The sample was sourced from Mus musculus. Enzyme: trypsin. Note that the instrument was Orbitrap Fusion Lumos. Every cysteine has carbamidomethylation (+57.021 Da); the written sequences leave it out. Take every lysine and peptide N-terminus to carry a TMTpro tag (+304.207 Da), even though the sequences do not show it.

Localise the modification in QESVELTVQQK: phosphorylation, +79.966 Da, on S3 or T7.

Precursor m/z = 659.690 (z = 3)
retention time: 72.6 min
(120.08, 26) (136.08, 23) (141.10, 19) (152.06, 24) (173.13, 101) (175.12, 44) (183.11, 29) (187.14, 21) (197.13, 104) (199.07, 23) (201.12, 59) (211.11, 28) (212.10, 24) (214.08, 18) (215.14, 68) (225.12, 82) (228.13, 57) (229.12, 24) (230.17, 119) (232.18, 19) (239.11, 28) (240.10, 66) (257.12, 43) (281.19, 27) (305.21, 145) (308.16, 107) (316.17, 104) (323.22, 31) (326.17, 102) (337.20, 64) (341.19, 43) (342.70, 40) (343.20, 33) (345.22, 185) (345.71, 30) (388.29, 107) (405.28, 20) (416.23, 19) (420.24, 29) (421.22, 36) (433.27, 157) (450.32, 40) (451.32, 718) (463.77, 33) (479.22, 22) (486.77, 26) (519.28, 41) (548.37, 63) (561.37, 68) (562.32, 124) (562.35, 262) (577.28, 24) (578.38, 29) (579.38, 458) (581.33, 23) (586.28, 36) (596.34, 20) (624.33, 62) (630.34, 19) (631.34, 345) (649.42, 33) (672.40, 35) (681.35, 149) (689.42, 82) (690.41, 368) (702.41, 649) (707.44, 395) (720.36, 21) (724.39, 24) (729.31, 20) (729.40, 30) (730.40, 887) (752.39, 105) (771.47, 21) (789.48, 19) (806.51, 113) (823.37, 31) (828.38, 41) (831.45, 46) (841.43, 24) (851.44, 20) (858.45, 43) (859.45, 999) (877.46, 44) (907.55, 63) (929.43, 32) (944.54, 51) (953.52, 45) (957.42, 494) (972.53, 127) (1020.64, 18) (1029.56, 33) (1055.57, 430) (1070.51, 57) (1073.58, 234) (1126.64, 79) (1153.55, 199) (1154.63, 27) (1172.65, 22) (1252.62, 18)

The site of modification is S3; the peptide is QES(+79.97)VELTVQQK. A fit to y5 at 907.55, b5 at 957.42 and b6 at 1070.51 is obtained with S3 and not with T7.

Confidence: 0.99
Peak identities: 173.13 (internal TV-CO), 183.11 (internal TV-H2O), 187.14 (internal LT-CO), 197.13 (internal LT-H2O), 201.12 (internal TV), 211.11 (internal VE-H2O), 215.14 (internal LT), 228.13 (internal VQ), 229.12 (internal VE), 257.12 (internal QQ), 305.21 (tag ion), 345.71 (y3-NH3^2), 405.28 (a1), 433.27 (b1), 451.32 (y1), 561.37 (y2-H2O), 562.32 (b2), 562.35 (y2-NH3), 579.38 (y2), 631.34 (b3-H3PO4), 689.42 (y3-H2O), 690.41 (y3-NH3), 707.44 (y3), 729.31 (b3), 730.40 (b4-H3PO4), 789.48 (y4-NH3), 806.51 (y4), 828.38 (b4), 859.45 (b5-H3PO4), 907.55 (y5), 929.43 (a5), 957.42 (b5), 972.53 (b6-H3PO4), 1020.64 (y6), 1070.51 (b6), 1073.58 (b7-H3PO4), 1153.55 (b7-H2O), 1172.65 (b8-H3PO4), 1252.62 (b8-H2O)